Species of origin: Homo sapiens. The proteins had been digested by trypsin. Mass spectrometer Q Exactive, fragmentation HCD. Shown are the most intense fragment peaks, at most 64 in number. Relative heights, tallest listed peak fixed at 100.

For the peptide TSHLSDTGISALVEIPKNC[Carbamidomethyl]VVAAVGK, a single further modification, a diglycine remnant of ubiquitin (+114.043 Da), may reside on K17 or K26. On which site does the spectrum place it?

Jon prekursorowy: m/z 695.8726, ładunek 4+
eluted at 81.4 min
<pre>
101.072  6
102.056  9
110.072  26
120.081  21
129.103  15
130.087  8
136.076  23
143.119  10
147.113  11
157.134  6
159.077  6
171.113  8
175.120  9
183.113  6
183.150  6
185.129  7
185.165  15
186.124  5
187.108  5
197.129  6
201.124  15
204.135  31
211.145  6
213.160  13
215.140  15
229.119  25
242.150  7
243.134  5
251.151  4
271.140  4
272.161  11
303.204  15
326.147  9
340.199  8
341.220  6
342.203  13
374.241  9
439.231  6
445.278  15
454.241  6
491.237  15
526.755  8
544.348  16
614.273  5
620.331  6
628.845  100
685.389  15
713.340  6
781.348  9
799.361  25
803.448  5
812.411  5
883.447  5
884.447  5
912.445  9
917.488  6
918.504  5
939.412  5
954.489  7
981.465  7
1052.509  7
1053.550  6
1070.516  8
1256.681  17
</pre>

ion(s): y2 at 204.135, y3 at 303.204 and y6 at 544.348 | fits: K17 | does not fit: K26. The site is K17, and the peptide is written TSHLSDTGISALVEIPK[GG]NC[Carbamidomethyl]VVAAVGK.

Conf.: 99%
Ions assigned: y1 = 147.11 | y2 = 204.14 | y3 = 303.20 | y4 = 374.24 | y5 = 445.28 | y6 = 544.35 | y8 = 803.45 | y9 = 917.49 | y11 = 1256.68 | y11^2 = 628.85 | y12^2 = 685.39 | b3 = 326.15 | b4 = 439.23 | b8 = 799.36 | b9 = 912.45 | b11 = 1070.52 | y1-H2O = 129.10 | y1-NH3 = 130.09 | y2-H2O = 186.12 | y2-NH3 = 187.11 | y11-NH3^2 = 620.33 | b8-H2O = 781.35 | b10-H2O = 981.47 | b10-H2O^2 = 491.24 | b11-H2O = 1052.51 | b11-H2O^2 = 526.76 | a9 = 884.45 | int. GI-CO = 143.12 | int. AL-CO = 157.13 | int. TG = 159.08 | int. GI = 171.11 | int. LS-H2O = 183.11 | int. IP-CO = 183.15 | int. AL = 185.13 | int. LV-CO = 185.17 | int. LS = 201.12 | int. IP = 211.15 | int. LV = 213.16 | int. EI-CO = 215.14 | int. VE = 229.12 | int. VAA = 242.15 | int. EI = 243.13 | int. HL = 251.15 | int. TGI = 272.16 | int. PK[GG] = 340.20 | int. VVAA = 341.22 | int. LVE = 342.20 | int. PK[GG]N = 454.24 | int. PK[GG]NC[Carbamidomethyl] = 614.27 | int. PK[GG]NC[Carbamidomethyl]V = 713.34 | int. PK[GG]NC[Carbamidomethyl]VV = 812.41 | imm. E = 102.06 | imm. H = 110.07